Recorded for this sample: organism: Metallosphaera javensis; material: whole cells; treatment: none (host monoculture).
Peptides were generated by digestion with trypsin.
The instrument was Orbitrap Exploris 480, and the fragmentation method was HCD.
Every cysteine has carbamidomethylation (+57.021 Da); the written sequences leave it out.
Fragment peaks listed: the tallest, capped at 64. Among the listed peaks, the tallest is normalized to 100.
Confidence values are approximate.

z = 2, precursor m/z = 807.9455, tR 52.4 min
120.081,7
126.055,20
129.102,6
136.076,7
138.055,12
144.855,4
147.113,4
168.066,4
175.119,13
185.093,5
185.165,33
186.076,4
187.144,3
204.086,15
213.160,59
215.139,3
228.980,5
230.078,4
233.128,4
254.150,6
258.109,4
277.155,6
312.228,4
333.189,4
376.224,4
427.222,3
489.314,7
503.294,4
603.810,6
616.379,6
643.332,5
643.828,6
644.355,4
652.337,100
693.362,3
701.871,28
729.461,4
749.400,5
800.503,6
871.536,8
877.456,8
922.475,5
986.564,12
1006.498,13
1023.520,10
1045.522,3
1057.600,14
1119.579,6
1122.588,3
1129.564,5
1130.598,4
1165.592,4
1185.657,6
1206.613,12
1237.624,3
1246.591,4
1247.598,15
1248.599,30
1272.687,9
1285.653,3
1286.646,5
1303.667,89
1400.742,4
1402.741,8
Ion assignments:
y1 +R	175.12
y3 +SA	333.19
y5 +AV	503.29
y6 +L	616.38
y7 +I	729.46
y8 +A	800.50
y9 +A	871.54
y10 +D	986.56
y11 +A	1057.60
y12 +Q	1185.66
y13 +S	1272.69
y15 +GA	1400.74
b2 +IT	215.14
b3-18	254.15
a2	187.14
Leading candidate: ITGASQADAAILAVSAR (90%)
Modifications: none; Formula: C68H119N21O24; Mass error: +1.7 ppm; Termini: one end was not made by the enzyme